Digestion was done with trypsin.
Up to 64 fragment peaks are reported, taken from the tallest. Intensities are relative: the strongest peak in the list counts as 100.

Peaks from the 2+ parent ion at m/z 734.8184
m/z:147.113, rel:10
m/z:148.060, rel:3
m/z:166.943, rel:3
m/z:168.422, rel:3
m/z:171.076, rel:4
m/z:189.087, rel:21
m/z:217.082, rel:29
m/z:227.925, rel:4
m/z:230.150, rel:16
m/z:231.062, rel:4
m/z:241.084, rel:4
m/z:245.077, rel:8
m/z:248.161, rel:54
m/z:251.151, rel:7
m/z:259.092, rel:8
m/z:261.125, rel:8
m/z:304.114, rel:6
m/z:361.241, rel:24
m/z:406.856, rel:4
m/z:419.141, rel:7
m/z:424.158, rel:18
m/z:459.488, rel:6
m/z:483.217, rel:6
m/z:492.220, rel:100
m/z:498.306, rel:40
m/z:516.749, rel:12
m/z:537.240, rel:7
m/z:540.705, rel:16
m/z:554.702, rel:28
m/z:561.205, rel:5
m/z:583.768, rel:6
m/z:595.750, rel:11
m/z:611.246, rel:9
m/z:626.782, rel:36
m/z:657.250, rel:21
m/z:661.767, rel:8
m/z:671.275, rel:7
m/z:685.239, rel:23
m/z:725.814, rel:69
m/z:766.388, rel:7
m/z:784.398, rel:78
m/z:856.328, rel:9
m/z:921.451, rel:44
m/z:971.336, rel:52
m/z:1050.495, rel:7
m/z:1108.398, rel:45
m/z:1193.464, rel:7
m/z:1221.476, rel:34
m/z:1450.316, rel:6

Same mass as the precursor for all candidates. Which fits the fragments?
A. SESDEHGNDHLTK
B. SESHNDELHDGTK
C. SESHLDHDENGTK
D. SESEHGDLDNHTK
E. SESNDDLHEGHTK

The answer is A.

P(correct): 99%
Assigned peaks: [(147.113, "y1"), (189.087, "a2"), (217.082, "b2"), (230.150, "y2-H2O"), (245.077, "internal DE"), (248.161, "y2"), (251.151, "internal HL"), (304.114, "b3"), (361.241, "y3"), (419.141, "b4"), (424.158, "internal HGND"), (498.306, "y4"), (516.749, "y9-H2O(2+)"), (554.702, "b10(2+)"), (611.246, "b11(2+)"), (626.782, "y11(2+)"), (657.250, "a6"), (661.767, "b12(2+)"), (685.239, "b6"), (725.814, "precursor-H2O(2+)"), (766.388, "y7-H2O"), (784.398, "y7"), (921.451, "y8"), (971.336, "b9"), (1050.495, "y9"), (1108.398, "b10"), (1221.476, "b11")]